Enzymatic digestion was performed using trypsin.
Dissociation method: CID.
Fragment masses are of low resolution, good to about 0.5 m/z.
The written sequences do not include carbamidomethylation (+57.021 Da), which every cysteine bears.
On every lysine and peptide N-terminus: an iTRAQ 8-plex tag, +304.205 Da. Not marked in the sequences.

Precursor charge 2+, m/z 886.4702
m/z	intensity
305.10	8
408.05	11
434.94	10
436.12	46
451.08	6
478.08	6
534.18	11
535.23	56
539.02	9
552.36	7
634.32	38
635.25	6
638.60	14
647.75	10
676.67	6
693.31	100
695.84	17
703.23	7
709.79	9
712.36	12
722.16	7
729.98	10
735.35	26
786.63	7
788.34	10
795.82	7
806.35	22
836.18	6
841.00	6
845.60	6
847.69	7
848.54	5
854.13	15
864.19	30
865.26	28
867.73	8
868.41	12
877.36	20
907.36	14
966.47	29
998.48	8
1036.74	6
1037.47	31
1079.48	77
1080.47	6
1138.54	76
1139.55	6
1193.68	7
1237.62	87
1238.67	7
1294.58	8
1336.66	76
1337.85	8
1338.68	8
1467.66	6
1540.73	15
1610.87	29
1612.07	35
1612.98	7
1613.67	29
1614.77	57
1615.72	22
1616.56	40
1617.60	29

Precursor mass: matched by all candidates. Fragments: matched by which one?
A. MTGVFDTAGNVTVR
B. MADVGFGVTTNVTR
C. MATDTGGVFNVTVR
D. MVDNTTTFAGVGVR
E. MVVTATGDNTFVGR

Result: E, MVVTATGDNTFVGR. Ion matches (b and y): 4 for A, 3 for B, 4 for C, 8 for D and 18 for E.

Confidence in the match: confident, 99%
What each peak is: [(693.31, "y6"), (1237.62, "y12"), (1079.48, "b8"), (1336.66, "y13"), (1138.54, "y11"), (535.23, "b2"), (436.12, "b1"), (634.32, "b3"), (1037.47, "y10"), (966.47, "y9"), (735.35, "b4"), (806.35, "b5"), (877.36, "precursor-H2O²⁺"), (1540.73, "b12"), (907.36, "b6"), (408.05, "a1"), (788.34, "b5-H2O"), (1294.58, "b10"), (1337.85, "y13 iso1"), (1238.67, "y12 iso1"), (1193.68, "b9"), (1080.47, "b8 iso1"), (635.25, "b3 iso1"), (478.08, "y4"), (1139.55, "y11 iso1")]